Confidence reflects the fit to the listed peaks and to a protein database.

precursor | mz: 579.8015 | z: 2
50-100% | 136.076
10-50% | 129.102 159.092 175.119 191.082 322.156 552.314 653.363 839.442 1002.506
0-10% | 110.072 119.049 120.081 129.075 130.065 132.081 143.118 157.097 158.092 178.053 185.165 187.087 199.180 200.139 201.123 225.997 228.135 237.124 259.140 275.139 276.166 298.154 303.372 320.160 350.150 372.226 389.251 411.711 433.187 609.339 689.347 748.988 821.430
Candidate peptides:
1. GVYWTYLTR [very strong, 99%]
Molecular formula: C56H79N13O14
Bond coverage: 7 of 8
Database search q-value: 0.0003
Measured neutral mass: 1157.588 Da
Order taken from the database: G1-V2
Peak labels: 129.102 -> a2, 136.076 -> Y immonium, 157.097 -> b2, 158.092 -> y1-NH3, 159.092 -> W immonium, 175.119 -> y1, 259.140 -> y2-NH3, 276.166 -> y2, 320.160 -> b3, 322.156 -> YW-CO internal, 350.150 -> YW internal, 372.226 -> y3-NH3, 389.251 -> y3, 411.711 -> y6-NH3^2, 552.314 -> y4, 653.363 -> y5, 821.430 -> y6-H2O, 839.442 -> y6, 1002.506 -> y7

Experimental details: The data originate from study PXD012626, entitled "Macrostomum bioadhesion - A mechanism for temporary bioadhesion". Taxonomy: Macrostomum lignano. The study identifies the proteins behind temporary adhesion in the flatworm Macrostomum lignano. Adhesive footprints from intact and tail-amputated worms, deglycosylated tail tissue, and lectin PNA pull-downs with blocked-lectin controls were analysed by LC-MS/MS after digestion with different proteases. Conditions of this sample: strain: DV1; material: tail tissue; extract: deglycosylated. Digestion protease: trypsin. Data were collected with HCD fragmentation on Q Exactive.